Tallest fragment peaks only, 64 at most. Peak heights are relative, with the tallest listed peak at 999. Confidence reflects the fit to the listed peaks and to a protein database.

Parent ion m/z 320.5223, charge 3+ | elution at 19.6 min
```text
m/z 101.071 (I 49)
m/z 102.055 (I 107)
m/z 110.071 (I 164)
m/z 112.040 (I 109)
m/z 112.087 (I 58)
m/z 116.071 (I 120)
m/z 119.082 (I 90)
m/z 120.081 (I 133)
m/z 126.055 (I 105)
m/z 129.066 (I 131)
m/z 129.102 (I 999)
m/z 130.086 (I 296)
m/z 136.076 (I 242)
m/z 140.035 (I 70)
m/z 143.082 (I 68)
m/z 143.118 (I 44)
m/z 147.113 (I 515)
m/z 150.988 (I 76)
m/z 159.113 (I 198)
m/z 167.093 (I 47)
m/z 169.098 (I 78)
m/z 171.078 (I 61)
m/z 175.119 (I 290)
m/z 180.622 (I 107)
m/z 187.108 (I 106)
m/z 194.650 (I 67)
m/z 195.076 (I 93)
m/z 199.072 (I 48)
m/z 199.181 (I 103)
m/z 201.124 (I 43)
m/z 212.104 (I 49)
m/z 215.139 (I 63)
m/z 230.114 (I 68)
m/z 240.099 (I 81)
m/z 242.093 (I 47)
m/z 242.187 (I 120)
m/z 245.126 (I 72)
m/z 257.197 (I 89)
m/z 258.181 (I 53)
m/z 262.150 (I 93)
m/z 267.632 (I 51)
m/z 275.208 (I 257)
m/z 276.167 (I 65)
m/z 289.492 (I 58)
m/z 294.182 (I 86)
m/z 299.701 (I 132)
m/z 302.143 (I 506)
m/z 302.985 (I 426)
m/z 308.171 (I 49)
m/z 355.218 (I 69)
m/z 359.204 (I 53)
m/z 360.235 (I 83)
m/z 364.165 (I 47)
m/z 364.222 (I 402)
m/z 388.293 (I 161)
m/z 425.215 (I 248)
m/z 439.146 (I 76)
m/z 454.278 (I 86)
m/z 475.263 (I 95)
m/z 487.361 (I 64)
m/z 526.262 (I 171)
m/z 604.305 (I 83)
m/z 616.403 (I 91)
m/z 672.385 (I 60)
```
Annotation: 129.102 = y1-H2O; 147.113 = y1; 364.222 = y6-NH3^2; 130.086 = y1-NH3; 275.208 = y2; 388.293 = y3; 299.701 = y5-H2O^2; 102.055 = imm E; 616.403 = y5; 257.197 = y2-H2O; 194.650 = y3^2; 487.361 = y4; 258.181 = y2-NH3; 101.071 = imm Q; 199.072 = b2-NH3
Likeliest peptide: NTQEVIKK (99%)
Modified residues: none
Precursor mass error: +0.3 ppm
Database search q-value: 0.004

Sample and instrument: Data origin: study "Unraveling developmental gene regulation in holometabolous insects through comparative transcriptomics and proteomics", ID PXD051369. This one is from Bombyx mori. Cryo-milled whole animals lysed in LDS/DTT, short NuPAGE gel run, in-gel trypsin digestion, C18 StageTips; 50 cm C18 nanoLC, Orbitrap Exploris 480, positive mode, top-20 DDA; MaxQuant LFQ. Experimental condition: material: whole animal; time: egg, freshly laid (white); stage: egg. The proteins had been digested by trypsin. Instrument = Orbitrap Exploris 480; fragmentation = HCD.